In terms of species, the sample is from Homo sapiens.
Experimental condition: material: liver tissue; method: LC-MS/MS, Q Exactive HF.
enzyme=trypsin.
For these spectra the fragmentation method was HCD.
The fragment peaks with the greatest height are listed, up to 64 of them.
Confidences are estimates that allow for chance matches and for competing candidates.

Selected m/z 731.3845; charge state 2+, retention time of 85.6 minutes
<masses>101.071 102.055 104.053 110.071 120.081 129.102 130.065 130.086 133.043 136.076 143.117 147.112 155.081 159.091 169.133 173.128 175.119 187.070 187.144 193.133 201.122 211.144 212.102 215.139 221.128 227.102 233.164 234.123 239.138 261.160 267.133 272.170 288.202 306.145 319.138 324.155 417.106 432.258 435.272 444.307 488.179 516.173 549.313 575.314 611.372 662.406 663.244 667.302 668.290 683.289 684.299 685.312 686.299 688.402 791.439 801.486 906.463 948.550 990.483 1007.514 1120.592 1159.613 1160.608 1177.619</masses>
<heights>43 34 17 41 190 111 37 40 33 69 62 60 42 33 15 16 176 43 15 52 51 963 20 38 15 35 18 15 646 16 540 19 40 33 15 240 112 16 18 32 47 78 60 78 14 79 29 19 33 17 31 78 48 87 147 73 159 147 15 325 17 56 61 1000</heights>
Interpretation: [+42.0106]-LEGLTDEINFLR (0.99)
Modified residues: acetylation on the N-terminus
Calculated monoisotopic mass: 1460.7511 Da
Precursor mass error: +2.3 ppm
Share of listed intensity explained: 49%
Backbone bonds with an ion: 10 of 11
Species: Homo sapiens
What each peak is:
- immonium E, 102.06
- immonium F, 120.08
- y1, 175.12
- EG internal, 187.07
- LT-CO internal, 187.14
- LT internal, 215.14
- FL-CO internal, 233.16
- FL internal, 261.16
- b2-H2O, 267.13
- y2, 288.20
- b3-H2O, 324.16
- y3, 435.27
- y4, 549.31
- y5, 662.41
- y6, 791.44
- y7, 906.46
- y8-NH3, 990.48
- y8, 1007.51
- y9, 1120.59
- y10-H2O, 1159.61
- y10-H2O 13C, 1160.61
- y10, 1177.62